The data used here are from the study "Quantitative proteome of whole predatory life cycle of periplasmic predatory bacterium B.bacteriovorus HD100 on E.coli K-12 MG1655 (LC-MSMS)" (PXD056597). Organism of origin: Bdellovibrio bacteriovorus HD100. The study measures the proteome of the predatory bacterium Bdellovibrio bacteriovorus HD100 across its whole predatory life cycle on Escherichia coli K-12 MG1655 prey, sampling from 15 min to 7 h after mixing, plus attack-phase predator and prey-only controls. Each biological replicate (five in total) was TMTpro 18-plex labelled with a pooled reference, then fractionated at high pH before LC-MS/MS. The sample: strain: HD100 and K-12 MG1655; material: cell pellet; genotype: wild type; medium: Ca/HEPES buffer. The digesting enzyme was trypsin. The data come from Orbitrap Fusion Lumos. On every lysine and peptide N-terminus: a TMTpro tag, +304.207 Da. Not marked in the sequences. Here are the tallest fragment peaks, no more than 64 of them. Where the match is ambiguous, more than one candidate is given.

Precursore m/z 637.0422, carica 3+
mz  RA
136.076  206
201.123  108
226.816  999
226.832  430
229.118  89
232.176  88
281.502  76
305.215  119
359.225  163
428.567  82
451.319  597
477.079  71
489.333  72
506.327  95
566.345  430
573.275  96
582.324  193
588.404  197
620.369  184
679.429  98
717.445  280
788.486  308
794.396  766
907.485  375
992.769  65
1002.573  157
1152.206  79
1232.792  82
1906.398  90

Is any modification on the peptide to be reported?
None to report.

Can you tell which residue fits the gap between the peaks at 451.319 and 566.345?
The two peaks differ by 115.026; this matches aspartate (D), residue mass 115.027.

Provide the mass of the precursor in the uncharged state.
1908.105 Da, calculated as (m/z − 1.00728) × 3.

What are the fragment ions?
y1 451.319 | y2 566.345 | b5 788.486 | b4 717.445 | b3 588.404 | b7 1002.573 | intact tag 305.215 | y3 679.429 | b2 489.333

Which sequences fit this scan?
IAVEAVDLDIDK (confident, 99%)

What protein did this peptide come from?
Lipoprotein (Bd0210, Q6MR85), residues 303 to 314.

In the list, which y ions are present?
y1, y2 and y3.

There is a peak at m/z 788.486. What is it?
Ion: b5. m/z: 788.486. Corresponds to the first 5 residues (IAVEA), charge 1+.